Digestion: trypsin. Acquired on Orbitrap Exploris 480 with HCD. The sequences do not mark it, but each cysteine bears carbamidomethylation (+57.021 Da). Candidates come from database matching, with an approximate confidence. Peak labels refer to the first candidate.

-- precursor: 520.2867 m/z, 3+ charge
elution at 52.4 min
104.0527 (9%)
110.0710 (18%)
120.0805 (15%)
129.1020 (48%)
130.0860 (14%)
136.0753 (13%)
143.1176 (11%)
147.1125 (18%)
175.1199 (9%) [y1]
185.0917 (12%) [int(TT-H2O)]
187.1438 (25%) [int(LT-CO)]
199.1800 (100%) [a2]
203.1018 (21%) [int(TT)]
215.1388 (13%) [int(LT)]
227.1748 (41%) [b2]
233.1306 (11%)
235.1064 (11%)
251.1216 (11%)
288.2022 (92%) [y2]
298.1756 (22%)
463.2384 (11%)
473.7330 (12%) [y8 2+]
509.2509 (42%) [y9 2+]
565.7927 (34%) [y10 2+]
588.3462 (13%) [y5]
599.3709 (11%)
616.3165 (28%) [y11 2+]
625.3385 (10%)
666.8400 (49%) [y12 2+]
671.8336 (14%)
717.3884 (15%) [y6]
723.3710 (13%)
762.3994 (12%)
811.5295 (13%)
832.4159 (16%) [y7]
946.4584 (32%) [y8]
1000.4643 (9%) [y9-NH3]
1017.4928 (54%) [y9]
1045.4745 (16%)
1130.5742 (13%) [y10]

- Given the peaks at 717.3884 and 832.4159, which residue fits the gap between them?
  That is a gap of 115.0275, so it matches aspartate (D) (residue mass 115.0269).

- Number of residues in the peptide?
  14 residues.

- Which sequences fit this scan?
  LLTTIANDEGKDIR
Match confidence: secure
Other contenders: -

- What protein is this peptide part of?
  DUF4982 domain-containing protein (DWZ32_13080, A0AB37MBI7, Bacteroides intestinalis), residues 217 to 230 (not unique: other genes encoding it, 5).

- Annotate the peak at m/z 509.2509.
  The ion y9 2+ accounts for m/z 509.2509: the last 9 residues (ANDEGKDIR), charge 2+.